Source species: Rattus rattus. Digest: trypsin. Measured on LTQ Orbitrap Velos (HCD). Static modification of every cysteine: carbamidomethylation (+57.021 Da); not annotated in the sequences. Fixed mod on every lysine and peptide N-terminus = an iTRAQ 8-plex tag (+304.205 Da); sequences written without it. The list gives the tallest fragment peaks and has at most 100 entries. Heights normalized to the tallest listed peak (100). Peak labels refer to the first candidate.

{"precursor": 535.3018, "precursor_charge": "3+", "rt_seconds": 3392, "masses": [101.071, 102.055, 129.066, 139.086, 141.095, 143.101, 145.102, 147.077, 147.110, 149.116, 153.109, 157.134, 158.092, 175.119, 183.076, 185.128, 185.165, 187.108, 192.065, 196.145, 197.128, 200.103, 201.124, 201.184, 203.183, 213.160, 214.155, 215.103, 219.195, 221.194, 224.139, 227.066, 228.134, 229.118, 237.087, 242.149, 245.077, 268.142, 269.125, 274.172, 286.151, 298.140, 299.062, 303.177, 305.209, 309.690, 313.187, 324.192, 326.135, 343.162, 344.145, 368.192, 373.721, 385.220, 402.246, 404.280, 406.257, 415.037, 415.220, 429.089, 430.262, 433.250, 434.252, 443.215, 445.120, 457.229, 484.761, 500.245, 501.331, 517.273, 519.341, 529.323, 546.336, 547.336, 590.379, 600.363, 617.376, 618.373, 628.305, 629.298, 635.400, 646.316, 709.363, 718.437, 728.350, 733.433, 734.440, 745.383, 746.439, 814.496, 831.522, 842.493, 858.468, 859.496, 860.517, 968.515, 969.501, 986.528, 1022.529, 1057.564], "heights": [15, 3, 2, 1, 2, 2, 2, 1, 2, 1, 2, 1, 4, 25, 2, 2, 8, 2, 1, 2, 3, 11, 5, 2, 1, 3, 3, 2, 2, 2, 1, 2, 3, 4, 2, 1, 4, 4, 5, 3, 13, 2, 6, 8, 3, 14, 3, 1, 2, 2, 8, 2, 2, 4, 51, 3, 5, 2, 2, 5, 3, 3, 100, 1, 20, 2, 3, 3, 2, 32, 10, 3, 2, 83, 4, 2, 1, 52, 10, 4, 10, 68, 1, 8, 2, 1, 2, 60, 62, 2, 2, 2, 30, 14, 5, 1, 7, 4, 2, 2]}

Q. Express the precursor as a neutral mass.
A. The calculation (m/z − 1.00728) × 3 returns 1602.884 Da.

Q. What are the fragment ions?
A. 175.119 y1 | 303.177 y2 | 402.246 y3 | 517.273 y4 | 646.316 y5 | 745.383 y6 | 858.468 y7 | 986.528 y8 | 1057.564 y9 | 434.252 b1 | 547.336 b2 | 618.373 b3 | 746.439 b4 | 158.092 y1-NH3 | 286.151 y2-NH3 | 385.220 y3-NH3 | 500.245 y4-NH3 | 628.305 y5-H2O | 968.515 y8-H2O | 969.501 y8-NH3 | 484.761 y8-H2O++ | 600.363 b3-H2O | 842.493 b5-NH3 | 406.257 a1 | 519.341 a2 | 590.379 a3 | 718.437 a4 | 157.134 int(IA-CO) | 185.128 int(IA) | 185.165 int(LV-CO) | 187.108 int(DV-CO) | 200.103 int(AQ) | 201.124 int(VE-CO) | 213.160 int(LV) | 214.155 int(QL-CO) | 215.103 int(DV) | 227.066 int(ED-H2O) | 228.134 int(VQ) | 229.118 int(VE) | 242.149 int(QL) | 245.077 int(ED) | 313.187 int(IAQ) | 326.135 int(VED-H2O) | 343.162 int(DVQ) | 344.145 int(VED) | 443.215 int(VEDV) | 457.229 int(LVED) | 101.071 Imm-Q | 102.055 Imm-E | 305.209 whole tag | 629.298 y5-H2O isotope

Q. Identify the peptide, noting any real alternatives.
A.
  EIAQLVEDVQR, probability 99%

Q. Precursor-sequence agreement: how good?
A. The calculated m/z equals 535.3034; accordingly, the error equals -3.0 ppm.

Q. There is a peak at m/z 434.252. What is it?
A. m/z 434.252 is assigned as b1, that is, the first residue (E), charge 1+.